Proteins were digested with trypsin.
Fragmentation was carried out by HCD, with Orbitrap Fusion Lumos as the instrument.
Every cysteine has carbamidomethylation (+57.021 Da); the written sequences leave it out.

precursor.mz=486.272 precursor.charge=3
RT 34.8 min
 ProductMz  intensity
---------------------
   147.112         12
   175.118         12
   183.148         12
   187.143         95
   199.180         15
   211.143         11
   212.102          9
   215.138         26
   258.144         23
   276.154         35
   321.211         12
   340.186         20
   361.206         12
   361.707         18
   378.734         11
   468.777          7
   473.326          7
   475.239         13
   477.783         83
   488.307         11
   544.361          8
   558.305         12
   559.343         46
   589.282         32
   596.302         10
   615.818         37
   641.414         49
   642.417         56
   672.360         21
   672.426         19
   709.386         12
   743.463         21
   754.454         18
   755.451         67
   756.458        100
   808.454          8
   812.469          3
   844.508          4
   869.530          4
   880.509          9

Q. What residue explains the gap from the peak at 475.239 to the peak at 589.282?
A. A residue mass of 114.043, that of asparagine (N), matches the observed gap of 114.043.

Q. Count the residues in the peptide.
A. Length: 12 residues.

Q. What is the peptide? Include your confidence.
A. LIDRVSAINWNR [confident, 99%]

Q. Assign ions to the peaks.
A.
615.818,y10^2
589.282,y4
258.144,int VSA
672.360,y11^2
199.180,a2
475.239,y3
175.118,y1
558.305,y9^2

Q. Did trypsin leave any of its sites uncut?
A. 1 missed, following R4.

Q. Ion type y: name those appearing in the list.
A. y1, y3, y4, y9, y10 and y11.